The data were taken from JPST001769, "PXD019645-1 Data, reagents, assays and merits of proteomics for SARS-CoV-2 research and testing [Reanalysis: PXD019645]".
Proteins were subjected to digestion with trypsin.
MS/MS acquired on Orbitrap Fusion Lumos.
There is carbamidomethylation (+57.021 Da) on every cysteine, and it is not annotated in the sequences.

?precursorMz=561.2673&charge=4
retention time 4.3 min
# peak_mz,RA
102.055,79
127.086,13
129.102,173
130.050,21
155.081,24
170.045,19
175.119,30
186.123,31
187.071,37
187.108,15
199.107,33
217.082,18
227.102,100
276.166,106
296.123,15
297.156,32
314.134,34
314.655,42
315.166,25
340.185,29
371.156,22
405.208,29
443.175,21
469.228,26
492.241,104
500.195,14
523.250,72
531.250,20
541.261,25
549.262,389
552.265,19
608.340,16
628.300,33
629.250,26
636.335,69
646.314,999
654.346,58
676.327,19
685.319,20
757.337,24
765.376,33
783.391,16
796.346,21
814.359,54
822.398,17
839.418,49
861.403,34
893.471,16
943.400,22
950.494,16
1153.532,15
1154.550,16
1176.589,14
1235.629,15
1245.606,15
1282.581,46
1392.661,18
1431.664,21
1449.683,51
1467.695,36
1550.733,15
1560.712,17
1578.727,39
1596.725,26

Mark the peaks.
102.055 → a1
127.086 → int. PG-28
155.081 → int. PG
175.119 → y1
186.123 → int. GK
187.071 → b2
199.107 → int. PE-28
217.082 → int. ES
227.102 → int. PE
276.166 → y2
296.123 → int. PES-18
297.156 → b3-18
314.134 → int. PES
314.655 → y6-18(2+)
315.166 → b3
340.185 → int. PEI
371.156 → int. EPGS
405.208 → y3
443.175 → int. PESE
469.228 → int. PEIE
492.241 → y4
500.195 → int. PESEG
523.250 → b5-18
531.250 → y5-18
541.261 → b5
549.262 → y5
628.300 → y6-18
636.335 → b6-18
646.314 → y6
654.346 → b6
765.376 → b7-18
783.391 → b7
822.398 → b8-18
950.494 → b9-18
1176.589 → b11-18
1392.661 → b13-18
1449.683 → b14-18
1467.695 → b14
1578.727 → b15-18
1596.725 → b15

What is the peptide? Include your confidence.
EGKPEIEGKPESEGEPGSETR
Estimated probability: 99%

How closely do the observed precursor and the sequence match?
theoretical_mz=561.2672; error=+0.2 ppm.